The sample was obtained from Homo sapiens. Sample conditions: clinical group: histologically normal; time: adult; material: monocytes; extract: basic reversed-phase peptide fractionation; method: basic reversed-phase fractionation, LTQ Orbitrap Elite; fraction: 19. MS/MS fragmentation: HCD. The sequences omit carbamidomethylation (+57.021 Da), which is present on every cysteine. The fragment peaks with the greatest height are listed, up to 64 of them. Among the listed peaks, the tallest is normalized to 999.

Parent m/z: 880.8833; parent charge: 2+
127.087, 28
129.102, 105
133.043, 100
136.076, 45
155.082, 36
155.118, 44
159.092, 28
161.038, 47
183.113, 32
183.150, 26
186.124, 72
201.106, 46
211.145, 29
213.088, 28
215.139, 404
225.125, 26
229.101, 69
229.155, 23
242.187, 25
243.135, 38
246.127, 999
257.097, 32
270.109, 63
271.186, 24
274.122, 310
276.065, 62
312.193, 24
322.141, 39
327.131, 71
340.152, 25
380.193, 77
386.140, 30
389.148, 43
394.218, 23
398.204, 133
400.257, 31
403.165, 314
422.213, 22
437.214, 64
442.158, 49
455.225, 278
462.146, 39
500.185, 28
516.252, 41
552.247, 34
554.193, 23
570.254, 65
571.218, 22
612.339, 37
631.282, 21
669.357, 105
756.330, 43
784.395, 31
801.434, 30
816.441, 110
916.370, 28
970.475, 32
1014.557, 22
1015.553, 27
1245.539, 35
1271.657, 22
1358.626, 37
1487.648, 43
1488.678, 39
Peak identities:
- 215.139: y(2) +PV
- 400.257: y(4) +GK
- 612.339: y(6) +PD
- 669.357: y(7) +G
- 784.395: y(8) +D
- 970.475: y(9) +W
- 1245.539: y(11) +DC
- 1358.626: y(12) +L
- 1487.648: y(13) +E
- 274.122: b(2) +CI
- 403.165: b(3) +E
- 516.252: b(4) +L
- 631.282: b(5) +D
- 133.043: a(1)
- 246.127: a(2)
- 127.087: int. GP-CO
- 155.082: int. GP
- 186.124: int. GK
- 213.088: int. PD
- 225.125: int. IE-H2O
- 243.135: int. IE
- 270.109: int. DGP
- 276.065: int. DC
- 327.131: int. GPDG
- 389.148: int. LDC
- 398.204: int. PDGK
- 462.146: int. DCW
- 159.092: imm(W)
Leading candidate: CIELDCWDGPDGKPV, 99%
Mods: only the fixed ones | Elemental formula: C75H113N19O26S2 | Intensity explained: 66% | Cleavages seen: 10 of 14